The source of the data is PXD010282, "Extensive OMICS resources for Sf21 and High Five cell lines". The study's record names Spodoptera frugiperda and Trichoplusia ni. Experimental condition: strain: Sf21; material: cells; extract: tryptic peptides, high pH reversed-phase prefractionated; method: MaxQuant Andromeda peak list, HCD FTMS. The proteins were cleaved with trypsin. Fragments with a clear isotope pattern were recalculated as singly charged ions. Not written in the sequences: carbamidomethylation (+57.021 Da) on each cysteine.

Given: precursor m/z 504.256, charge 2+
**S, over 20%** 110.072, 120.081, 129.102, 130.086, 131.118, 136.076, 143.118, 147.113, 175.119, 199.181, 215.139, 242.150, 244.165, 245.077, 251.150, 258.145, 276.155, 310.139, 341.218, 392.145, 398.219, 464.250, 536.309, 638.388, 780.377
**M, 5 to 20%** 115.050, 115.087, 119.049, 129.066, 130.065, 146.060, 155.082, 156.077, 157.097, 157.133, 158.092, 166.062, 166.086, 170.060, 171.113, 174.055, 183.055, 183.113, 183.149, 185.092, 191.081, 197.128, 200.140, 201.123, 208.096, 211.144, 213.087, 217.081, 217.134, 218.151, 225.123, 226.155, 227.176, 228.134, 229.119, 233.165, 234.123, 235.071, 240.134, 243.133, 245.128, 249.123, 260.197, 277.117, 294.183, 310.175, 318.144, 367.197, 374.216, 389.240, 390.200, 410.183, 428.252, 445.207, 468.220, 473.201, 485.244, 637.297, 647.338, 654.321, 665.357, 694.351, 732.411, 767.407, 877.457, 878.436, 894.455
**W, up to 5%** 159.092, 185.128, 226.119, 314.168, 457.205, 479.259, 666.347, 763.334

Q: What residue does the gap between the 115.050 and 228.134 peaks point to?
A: The difference is 113.084, which corresponds to leucine or isoleucine (L/I), residue mass 113.084.

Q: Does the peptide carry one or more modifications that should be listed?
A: No, nothing to report.

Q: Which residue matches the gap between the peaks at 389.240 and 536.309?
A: Measured gap 147.069 versus residue mass 147.068: a match to phenylalanine (F).

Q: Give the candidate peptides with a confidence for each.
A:
1) GGIDEFLEK (99%)

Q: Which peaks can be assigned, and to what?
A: 147.113 is y1, 276.155 is y2, 389.240 is y3, 536.309 is y4, 665.357 is y5, 780.377 is y6, 115.050 is b2, 228.134 is b3, 129.102 is y1-18, 130.086 is y1-17, 258.145 is y2-18, 647.338 is y5-18, 200.140 is a3, 390.200 is internal EFL, 392.145 is internal DEF, 120.081 is imm(F)

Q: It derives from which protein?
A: Cyclin-H (LOC118277920, A0A2H1WI10, Spodoptera frugiperda), residues 185 to 193.

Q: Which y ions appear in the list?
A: y1, y2, y3, y4, y5 and y6.

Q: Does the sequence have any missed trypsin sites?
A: Zero.

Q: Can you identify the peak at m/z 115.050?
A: Identity of m/z 115.050: b2 - the first 2 residues (GG), charge 1+.